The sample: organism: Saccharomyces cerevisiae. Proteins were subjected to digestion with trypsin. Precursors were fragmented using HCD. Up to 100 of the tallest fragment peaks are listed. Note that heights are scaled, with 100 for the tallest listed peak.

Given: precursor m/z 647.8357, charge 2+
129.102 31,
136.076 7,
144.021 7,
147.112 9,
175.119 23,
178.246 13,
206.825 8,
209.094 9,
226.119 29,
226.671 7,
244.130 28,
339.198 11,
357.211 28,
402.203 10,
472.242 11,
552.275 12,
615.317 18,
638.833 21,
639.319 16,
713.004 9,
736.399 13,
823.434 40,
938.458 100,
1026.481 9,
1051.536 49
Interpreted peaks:
mz,ion
175.119,y(1)
552.275,y(4)
736.399,y(6)
823.434,y(7)
938.458,y(8)
1051.536,y(9)
244.130,b(2)
357.211,b(3)
472.242,b(4)
226.119,b(2)-H2O
339.198,b(3)-H2O
638.833,prec-H2O 2+
639.319,prec-NH3 2+
136.076,imm Y
Putative peptide: DKLN[Deamidated]SAIVYDR 0.99
Modifications: deamidation on N4
Calculated mass: 1293.6565 Da
Precursor mass error: +0.3 ppm
Share of listed intensity explained: 75%
Backbone bonds with an ion: 6 of 10
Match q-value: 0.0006
Measured neutral mass: 1293.657 Da
Order taken from the database: D1-K2, A6-I7, V8-D10